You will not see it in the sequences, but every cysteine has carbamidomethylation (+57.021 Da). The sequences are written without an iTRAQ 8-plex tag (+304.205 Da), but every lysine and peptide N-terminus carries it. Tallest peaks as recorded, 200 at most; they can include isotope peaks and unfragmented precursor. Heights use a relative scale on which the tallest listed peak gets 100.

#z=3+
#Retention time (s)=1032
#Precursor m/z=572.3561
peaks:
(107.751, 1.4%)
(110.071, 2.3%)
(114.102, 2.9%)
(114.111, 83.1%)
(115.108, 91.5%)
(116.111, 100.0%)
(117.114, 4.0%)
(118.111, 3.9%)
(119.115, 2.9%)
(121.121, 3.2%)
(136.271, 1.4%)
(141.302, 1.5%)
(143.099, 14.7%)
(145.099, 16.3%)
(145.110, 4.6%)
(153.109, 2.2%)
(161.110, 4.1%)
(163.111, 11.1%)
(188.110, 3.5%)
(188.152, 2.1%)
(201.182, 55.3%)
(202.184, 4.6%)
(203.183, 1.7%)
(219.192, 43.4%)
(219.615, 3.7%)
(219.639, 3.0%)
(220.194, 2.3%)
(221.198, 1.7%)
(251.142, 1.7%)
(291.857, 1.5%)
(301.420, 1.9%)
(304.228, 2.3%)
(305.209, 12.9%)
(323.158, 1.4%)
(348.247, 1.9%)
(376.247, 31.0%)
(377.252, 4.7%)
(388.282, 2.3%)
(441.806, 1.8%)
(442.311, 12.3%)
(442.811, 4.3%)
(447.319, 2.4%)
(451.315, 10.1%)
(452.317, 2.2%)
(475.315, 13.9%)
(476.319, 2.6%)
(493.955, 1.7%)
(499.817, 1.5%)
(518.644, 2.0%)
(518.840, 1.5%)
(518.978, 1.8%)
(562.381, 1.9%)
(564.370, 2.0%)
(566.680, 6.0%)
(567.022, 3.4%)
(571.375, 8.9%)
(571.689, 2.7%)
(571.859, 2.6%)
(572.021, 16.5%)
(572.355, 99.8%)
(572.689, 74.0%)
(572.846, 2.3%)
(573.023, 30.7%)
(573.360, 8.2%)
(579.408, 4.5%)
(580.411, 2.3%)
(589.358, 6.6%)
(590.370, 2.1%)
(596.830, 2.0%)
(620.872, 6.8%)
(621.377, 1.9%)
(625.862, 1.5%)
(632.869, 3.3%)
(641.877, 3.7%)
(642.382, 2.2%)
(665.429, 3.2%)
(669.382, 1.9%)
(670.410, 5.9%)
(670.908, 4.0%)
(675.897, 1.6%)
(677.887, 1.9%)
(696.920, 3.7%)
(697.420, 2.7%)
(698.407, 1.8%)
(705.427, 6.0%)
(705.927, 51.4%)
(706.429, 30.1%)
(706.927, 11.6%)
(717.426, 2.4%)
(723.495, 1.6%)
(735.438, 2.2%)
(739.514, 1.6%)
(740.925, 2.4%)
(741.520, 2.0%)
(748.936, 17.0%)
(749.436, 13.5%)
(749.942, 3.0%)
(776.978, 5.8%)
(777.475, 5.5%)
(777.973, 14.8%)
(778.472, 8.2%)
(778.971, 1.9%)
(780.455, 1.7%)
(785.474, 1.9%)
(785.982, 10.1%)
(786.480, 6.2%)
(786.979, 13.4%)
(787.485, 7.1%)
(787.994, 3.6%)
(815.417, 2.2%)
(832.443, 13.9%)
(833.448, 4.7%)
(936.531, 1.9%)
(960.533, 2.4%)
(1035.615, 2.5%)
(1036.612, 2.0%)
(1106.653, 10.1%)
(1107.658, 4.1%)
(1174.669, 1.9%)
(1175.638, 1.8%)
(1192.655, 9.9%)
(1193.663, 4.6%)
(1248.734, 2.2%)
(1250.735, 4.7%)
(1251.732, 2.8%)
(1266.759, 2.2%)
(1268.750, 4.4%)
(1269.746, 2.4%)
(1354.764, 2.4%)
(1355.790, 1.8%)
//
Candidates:
1. AVNQDKK (very strong, 99%)
Modifications: only the fixed ones; Calculated monoisotopic mass: 1714.0505 Da; Mass error: -2.4 ppm; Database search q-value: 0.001
Fragment annotation:
y1	451.315
y2(2+)	442.311
y3(2+)	499.817
y5(2+)	620.872
y6(2+)	670.410
b1	376.247
b2	475.315
b3	589.358
b5	832.443
b6(2+)	632.869
b5-NH3	815.417
a1	348.247
a2	447.319
precursor-NH3(3+)	566.680
precursor(3+)	572.355
cleaved tag	305.209
reporter	114.102
reporter	114.111
reporter	115.108
reporter	116.111
reporter	117.114
reporter	118.111
reporter	119.115
reporter	121.121
b1 isotope	377.252
y2(2+) isotope	442.811
y1 isotope	452.317
b2 isotope	476.319
precursor(3+) isotope	572.689
precursor(3+) 2nd isotope	573.023
precursor(3+) 3rd isotope	573.360
y5(2+) isotope	621.377
y6(2+) isotope	670.908
b5 isotope	833.448

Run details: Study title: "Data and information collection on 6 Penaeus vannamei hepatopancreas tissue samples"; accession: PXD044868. The sample is from Penaeus vannamei. Conditions of this sample: material: hepatopancreas; treatment: white spot syndrome virus infection; time: 12 h post infection. The digesting enzyme was trypsin. Instrument used: Q Exactive HF.